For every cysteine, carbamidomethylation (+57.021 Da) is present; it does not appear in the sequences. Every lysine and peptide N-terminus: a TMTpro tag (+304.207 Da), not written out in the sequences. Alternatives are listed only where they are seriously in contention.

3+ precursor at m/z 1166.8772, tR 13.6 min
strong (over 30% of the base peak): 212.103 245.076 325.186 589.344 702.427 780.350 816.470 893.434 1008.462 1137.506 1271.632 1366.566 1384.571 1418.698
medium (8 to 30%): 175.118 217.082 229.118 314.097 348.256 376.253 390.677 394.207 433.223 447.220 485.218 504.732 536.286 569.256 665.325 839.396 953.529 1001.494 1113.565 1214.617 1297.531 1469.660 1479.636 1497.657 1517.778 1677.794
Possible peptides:
- ACEDIDECSLPNICVFGTCHNLPGLFR - 0.99
Mods: only the fixed ones; Theoretical neutral mass: 3497.6161 Da; Explained intensity: 90%; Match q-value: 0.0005; Precursor neutral mass: 3497.610 Da
What each peak is: 175.118 [y1], 212.103 [int PN], 217.082 [int ED-CO], 229.118 [int DI], 245.076 [int ED], 325.186 [int LPN], 348.256 [a1], 376.253 [b1], 485.218 [int PNIC], 536.286 [b2], 589.344 [y5], 665.325 [b3], 702.427 [y6], 780.350 [b4], 816.470 [y7], 839.396 [y14²⁺], 893.434 [b5], 953.529 [y8], 1001.494 [y17²⁺], 1008.462 [b6], 1113.565 [y9], 1137.506 [b7], 1214.617 [y10], 1271.632 [y11], 1297.531 [b8], 1366.566 [b9-H2O], 1384.571 [b9], 1418.698 [y12], 1469.660 [a10], 1479.636 [b10-H2O], 1497.657 [b10], 1517.778 [y13], 1677.794 [y14]

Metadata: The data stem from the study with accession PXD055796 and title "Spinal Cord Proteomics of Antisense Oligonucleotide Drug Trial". The sample was prepared from Homo sapiens. The sample: run type: fraction series; material: spinal cord tissue; extract: high-pH reversed-phase peptide fraction; fraction: 86. Protease: trypsin. Note that the data were acquired on Orbitrap Astral with HCD fragmentation.